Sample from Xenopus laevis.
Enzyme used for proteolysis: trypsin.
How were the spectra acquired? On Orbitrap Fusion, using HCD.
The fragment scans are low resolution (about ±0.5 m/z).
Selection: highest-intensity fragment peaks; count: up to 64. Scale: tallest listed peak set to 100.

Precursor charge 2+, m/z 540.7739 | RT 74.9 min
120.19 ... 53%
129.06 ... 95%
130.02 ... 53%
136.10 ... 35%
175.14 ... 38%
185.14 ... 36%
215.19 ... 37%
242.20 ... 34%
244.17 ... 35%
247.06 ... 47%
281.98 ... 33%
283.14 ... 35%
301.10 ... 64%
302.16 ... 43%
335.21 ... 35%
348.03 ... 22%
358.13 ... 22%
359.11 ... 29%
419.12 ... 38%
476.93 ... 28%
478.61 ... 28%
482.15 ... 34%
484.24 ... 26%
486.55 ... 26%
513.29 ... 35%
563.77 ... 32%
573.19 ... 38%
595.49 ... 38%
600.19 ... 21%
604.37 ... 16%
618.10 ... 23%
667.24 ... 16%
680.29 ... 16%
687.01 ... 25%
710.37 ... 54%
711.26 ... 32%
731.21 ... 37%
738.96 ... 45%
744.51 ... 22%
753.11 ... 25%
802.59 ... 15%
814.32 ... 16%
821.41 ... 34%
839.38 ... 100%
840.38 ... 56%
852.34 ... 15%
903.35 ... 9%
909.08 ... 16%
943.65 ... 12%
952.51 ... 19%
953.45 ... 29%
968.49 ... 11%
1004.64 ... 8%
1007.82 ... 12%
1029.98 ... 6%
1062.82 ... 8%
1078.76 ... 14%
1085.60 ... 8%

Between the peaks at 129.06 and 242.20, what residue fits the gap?
Taking the difference yields 113.14, in agreement with leucine or isoleucine (L/I), residue mass 113.08.

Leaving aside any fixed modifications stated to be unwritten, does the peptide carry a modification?
No reportable modification.

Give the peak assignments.
immonium F at 120.19, b2 at 129.06, b3 at 242.20, y3 at 335.21, y8++ at 476.93, y4 at 482.15, y5 at 595.49, y6 at 710.37, y6 isotope at 711.26, y7 at 839.38, y7 isotope at 840.38, y8 at 952.51

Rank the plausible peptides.
GALEDIFGMK
Match confidence: 0.99

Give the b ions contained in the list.
b2 and b3.